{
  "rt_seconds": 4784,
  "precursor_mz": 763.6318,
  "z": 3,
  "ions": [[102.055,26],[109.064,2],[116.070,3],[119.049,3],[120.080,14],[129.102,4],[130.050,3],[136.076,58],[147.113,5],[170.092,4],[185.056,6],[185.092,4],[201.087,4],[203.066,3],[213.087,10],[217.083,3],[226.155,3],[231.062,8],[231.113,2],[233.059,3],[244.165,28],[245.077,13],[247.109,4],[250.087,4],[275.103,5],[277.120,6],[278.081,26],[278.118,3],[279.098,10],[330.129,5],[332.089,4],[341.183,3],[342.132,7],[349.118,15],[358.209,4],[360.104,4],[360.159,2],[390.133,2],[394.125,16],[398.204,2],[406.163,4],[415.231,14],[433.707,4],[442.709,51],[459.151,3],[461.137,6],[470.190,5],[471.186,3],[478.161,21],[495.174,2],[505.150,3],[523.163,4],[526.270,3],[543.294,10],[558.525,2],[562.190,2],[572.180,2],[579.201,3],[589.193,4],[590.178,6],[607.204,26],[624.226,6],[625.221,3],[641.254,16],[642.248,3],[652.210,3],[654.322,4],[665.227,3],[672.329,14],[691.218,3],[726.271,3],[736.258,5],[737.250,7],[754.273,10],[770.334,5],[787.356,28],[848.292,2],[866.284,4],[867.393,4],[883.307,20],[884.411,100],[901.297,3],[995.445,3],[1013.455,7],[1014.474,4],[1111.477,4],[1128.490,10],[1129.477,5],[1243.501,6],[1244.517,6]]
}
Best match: NM[Dioxidation]AEEFEYDDEPDEQGNPK (strong)
Precursor mass error: +1.6 ppm | Intensity explained: 85% | Cleavages seen: 17 of 18 | Organism: Saccharomyces cerevisiae | Precursor neutral mass: 2287.874 Da | Residues whose order the peaks leave open: N1-M2
Ion assignments: [(147.113, "y1"), (244.165, "y2"), (358.209, "y3"), (415.231, "y4"), (543.294, "y5"), (672.329, "y6"), (787.356, "y7"), (884.411, "y8"), (442.709, "y8^2"), (1013.455, "y9"), (1128.490, "y10"), (1243.501, "y11"), (278.081, "b2"), (349.118, "b3"), (478.161, "b4"), (607.204, "b5"), (754.273, "b6"), (883.307, "b7"), (129.102, "y1-18"), (226.155, "y2-18"), (341.183, "y3-17"), (398.204, "y4-17"), (654.322, "y6-18"), (770.334, "y7-17"), (867.393, "y8-17"), (433.707, "y8-18^2"), (995.445, "y9-18"), (332.089, "b3-17"), (461.137, "b4-17"), (589.193, "b5-18"), (590.178, "b5-17"), (736.258, "b6-18"), (737.250, "b6-17"), (866.284, "b7-17"), (250.087, "a2"), (185.092, "int(PD-28)"), (201.087, "int(AE)"), (203.066, "int(DD-28)"), (213.087, "int(PD)"), (217.083, "int(DE-28)"), (231.062, "int(DD)"), (245.077, "int(DE)"), (277.120, "int(EF)"), (279.098, "int(YD)"), (330.129, "int(AEE)"), (342.132, "int(DEP)"), (360.104, "int(DDE)"), (394.125, "int(YDD)"), (406.163, "int(EEF)"), (470.190, "int(PDEQ)"), (641.254, "int(PDEQGN)"), (102.055, "immonium E"), (120.080, "immonium F"), (136.076, "immonium Y")]

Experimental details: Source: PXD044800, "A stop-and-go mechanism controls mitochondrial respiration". Sample species: Saccharomyces cerevisiae. Proteins were proteolysed with trypsin. Data were collected on Orbitrap Exploris 480.